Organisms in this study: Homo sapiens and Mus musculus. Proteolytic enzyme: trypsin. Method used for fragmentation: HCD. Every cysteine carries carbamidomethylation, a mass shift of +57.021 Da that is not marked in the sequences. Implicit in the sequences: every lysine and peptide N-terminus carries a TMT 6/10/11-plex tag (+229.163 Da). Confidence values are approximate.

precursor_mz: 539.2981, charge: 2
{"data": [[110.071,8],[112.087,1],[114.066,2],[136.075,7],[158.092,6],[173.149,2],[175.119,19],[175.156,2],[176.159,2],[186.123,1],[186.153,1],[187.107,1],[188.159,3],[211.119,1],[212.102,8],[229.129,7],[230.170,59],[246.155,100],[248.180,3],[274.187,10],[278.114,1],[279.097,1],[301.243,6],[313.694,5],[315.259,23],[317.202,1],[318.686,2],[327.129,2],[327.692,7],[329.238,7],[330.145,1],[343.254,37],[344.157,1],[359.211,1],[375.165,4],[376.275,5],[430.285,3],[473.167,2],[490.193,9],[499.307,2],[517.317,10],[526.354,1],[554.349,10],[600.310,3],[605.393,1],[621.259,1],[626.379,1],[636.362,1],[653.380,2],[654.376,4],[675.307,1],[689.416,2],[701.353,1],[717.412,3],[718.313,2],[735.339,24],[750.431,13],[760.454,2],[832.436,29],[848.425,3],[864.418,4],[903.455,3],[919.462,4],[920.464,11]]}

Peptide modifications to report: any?
No, there is none to report.

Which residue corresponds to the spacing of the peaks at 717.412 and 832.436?
With a residue mass of 115.027, aspartate (D) matches the gap of 115.024.

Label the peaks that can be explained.
* 175.119 = y1
* 246.155 = y2
* 735.339 = y6
* 343.254 = b1
* 554.349 = b3
* 717.412 = b4
* 832.436 = b5
* 158.092 = y1-NH3
* 229.129 = y2-NH3
* 344.157 = y3-NH3
* 621.259 = y5-NH3
* 718.313 = y6-NH3
* 315.259 = a1
* 526.354 = a3
* 689.416 = a4
* 212.102 = internal PN
* 278.114 = internal NY
* 279.097 = internal YD
* 375.165 = internal PNY
* 490.193 = internal PNYD
* 112.087 = imm R-NH3
* 136.075 = imm Y
* 230.170 = whole tag

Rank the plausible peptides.
LPNYDAR (prob. 99%)

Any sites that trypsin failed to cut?
Missed sites: 0.